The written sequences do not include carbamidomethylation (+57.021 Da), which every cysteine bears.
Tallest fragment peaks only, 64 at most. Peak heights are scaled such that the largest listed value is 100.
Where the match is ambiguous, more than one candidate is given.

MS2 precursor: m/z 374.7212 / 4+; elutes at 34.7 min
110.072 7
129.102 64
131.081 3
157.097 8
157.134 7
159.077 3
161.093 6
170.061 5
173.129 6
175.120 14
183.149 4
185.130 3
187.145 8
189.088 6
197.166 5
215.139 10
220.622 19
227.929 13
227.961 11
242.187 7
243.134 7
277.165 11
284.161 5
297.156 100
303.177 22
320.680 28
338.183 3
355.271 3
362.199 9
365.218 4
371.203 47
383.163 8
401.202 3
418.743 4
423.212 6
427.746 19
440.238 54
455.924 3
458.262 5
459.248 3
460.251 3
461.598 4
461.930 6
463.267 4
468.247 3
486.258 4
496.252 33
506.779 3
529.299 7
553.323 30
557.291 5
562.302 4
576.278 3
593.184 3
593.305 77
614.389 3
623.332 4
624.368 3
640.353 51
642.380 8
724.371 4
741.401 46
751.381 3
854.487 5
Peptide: IKIESALTSLHQR (confidence 0.99)
PTMs: none | Formula: C65H114N20O20 | Calculated monoisotopic mass: 1494.8518 Da | Backbone bonds with an ion: 12 of 12 | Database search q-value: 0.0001 | Neutral mass: 1494.856 Da | Residues whose order the peaks leave open: none
Fragment ions:
440.238 → y3
640.353 → y5
371.203 → y6^2
741.401 → y6
553.323 → y4
320.680 → y5^2
303.177 → y2
220.622 → y3^2
427.746 → y7^2
175.120 → y1
277.165 → y4^2
215.139 → internal LT
362.199 → y6-H2O^2
642.380 → b6
187.145 → internal LT-CO
110.072 → imm H
157.134 → internal AL-CO
243.134 → internal IE
242.187 → b2
161.093 → internal TS-CO
189.088 → internal TS
461.930 → y12^3 isotope
423.212 → y3-NH3
458.262 → internal KIES
854.487 → y7
461.598 → y12^3
418.743 → y7-H2O^2
724.371 → y6-NH3
562.302 → y10-H2O^2
623.332 → y5-NH3
463.267 → y8^2
401.202 → internal IESA
614.389 → a6
131.081 → internal SA-CO
185.130 → internal AL
159.077 → internal SA
338.183 → internal SLH
624.368 → b6-H2O
355.271 → b3
506.779 → y9^2

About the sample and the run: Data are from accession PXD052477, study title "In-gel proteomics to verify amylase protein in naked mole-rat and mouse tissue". Organisms in this study: Mus musculus and Heterocephalus glaber. The sample: extract: in-gel tryptic digest. Digestion: trypsin. Spectra from Orbitrap Exploris 480, fragmentation method HCD.